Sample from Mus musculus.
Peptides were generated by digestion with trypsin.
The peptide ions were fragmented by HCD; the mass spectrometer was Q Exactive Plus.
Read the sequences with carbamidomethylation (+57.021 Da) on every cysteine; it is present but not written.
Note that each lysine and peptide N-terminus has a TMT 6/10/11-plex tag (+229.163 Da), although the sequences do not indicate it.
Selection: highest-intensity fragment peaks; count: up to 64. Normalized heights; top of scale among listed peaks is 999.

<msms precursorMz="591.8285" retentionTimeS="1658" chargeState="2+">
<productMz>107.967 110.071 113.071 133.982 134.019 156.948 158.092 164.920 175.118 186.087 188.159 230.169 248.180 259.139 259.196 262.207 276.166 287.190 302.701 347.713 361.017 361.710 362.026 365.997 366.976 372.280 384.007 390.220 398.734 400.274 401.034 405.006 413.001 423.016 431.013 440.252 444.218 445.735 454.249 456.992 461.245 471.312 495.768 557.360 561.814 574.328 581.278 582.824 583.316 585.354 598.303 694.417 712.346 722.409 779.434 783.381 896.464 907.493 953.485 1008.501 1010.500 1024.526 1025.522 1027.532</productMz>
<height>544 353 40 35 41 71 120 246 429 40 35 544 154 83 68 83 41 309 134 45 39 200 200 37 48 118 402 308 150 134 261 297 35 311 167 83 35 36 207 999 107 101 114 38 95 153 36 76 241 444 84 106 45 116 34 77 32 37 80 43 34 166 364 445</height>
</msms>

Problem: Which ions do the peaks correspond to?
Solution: y(1) (175.118), y(2) (276.166), y(4) (461.245), y(5) (598.303), y(6) (712.346), y(7) (783.381), y(8) (896.464), b(1) (287.190), b(2) (400.274), b(3) (471.312), b(4) (585.354), b(5) (722.409), b(5)++ (361.710), b(6) (779.434), b(6)++ (390.220), b(7) (907.493), b(7)++ (454.249), y(1)-NH3 (158.092), y(2)-NH3 (259.139), y(4)-NH3 (444.218), y(5)-NH3 (581.278), b(7)-NH3++ (445.735), b(8)-H2O++ (495.768), a(1) (259.196), a(2) (372.280), a(4) (557.360), a(5) (694.417), p-H2O++ (582.824), p-NH3++ (583.316), imm H (110.071), tag ion (230.169)

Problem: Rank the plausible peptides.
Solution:
1. GLANHGQTR (99%)

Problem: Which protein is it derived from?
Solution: Metastasis-associated protein MTA1 (Mta1, Q8K4B0), residues 605 to 613.

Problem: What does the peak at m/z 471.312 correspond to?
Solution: mz=471.312; ion=b(3); description=the first 3 residues (GLA), charge 1+

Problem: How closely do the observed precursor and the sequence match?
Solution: The error is -3.7 ppm, given a calculated m/z of 591.8307.

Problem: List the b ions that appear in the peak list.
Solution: b1, b2, b3, b4, b5, b6 and b7.